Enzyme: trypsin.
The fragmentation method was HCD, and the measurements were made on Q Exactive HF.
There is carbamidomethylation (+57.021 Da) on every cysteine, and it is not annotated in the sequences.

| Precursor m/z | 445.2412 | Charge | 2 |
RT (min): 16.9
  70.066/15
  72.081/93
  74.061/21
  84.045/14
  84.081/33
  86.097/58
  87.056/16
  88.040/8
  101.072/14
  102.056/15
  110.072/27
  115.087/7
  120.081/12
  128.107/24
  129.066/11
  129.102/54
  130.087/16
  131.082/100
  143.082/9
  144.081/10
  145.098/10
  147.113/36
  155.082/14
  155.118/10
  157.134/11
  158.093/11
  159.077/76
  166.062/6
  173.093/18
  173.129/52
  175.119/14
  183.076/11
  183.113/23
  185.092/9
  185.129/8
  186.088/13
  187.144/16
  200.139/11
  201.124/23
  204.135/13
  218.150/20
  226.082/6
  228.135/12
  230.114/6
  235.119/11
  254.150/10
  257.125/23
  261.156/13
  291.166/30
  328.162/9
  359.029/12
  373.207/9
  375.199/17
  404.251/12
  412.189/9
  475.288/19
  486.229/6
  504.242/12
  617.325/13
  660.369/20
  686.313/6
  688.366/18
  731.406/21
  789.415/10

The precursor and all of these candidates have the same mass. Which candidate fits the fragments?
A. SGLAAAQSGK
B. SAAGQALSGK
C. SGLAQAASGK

B, SAAGQALSGK. Matched ions (b and y): 4 for A, 10 for B and 4 for C.

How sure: 99%
Marked peaks: [(84.045, "Q-17 immonium"), (84.081, "K-17 immonium"), (86.097, "L/I immonium"), (101.072, "Q immonium"), (129.102, "y1-18"), (130.087, "y1-17"), (131.082, "a2"), (147.113, "y1"), (159.077, "b2"), (204.135, "y2"), (230.114, "b3"), (257.125, "internal AGQ"), (291.166, "y3"), (328.162, "internal AAGQ"), (404.251, "y4"), (475.288, "y5"), (486.229, "b6"), (660.369, "y7"), (731.406, "y8")]